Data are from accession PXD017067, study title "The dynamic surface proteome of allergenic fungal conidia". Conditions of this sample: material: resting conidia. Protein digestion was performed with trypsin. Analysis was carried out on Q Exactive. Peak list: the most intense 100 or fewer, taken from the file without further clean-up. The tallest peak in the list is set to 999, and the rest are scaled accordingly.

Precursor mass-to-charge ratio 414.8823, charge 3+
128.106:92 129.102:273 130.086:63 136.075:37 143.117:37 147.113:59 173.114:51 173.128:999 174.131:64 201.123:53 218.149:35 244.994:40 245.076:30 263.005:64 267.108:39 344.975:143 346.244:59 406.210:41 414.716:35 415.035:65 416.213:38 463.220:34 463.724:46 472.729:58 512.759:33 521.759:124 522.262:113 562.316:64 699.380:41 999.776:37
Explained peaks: y1 +K (147.113), y2 +A (218.149), y3 +K (346.244), y5 +TD (562.316), y6 +H (699.380), y9++ +VDE (521.759), b2 +SI (201.123), y1-H2O (129.102), y1-NH3 (130.086), y8-H2O++ (463.220), y9-H2O++ (512.759), a2 (173.128), DE internal (245.076), EH internal (267.108), TDKA internal (416.213), a2 isotope (174.131), y9++ isotope (522.262)
Best hit: SIVDEHTDKAK [confident]
Modifications: none
Elemental formula: C52H87N15O20
Calculated mass: 1241.6252 Da
Intensity explained: 74%
Bonds covered: 6 of 10
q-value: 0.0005
Source protein: Uncharacterized protein (AFUA_1G13550, Q4WS95)
Location: 58-68
Order taken from the database: S1-I2, V3-E5, T7-D8